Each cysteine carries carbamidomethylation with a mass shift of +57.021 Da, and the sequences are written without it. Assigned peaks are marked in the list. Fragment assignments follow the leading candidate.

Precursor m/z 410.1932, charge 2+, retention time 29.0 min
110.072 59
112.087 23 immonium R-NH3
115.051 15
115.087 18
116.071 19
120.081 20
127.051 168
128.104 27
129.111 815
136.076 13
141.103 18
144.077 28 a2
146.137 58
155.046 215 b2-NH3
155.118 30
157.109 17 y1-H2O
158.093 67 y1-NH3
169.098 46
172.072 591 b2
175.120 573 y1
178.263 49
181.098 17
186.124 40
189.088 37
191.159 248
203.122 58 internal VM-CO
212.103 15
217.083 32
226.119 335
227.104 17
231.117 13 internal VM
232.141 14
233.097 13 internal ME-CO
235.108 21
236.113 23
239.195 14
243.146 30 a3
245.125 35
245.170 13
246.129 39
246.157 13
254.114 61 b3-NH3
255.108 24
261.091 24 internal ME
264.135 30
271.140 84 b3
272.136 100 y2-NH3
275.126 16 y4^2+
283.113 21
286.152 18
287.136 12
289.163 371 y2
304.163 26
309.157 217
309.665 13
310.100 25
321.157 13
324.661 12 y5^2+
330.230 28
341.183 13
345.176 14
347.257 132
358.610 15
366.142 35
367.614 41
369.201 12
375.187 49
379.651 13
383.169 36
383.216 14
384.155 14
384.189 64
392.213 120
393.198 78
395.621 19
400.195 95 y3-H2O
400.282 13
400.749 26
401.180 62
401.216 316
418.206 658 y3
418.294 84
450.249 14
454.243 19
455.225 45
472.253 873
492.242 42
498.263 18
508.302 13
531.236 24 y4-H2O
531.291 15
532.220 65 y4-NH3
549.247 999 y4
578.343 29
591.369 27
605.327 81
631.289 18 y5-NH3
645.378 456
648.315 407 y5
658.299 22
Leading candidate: GNVMENR
Match confidence: confident
Other candidates: none found
Formula: C31H54N12O12S | Share of listed intensity explained: 45% | Bond coverage: 5 of 6 | Protein: Purine nucleoside phosphorylase (RHE_CH03020, Q2K5U9) | Protein's organism: Rhizobium etli | Precursor neutral mass: 818.372 Da

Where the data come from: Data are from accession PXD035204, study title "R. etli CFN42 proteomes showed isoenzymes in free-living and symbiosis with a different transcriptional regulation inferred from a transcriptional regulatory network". Derived from Rhizobium etli CFN 42. Proteins were digested with trypsin. Precursors were fragmented using HCD; instrument: LTQ.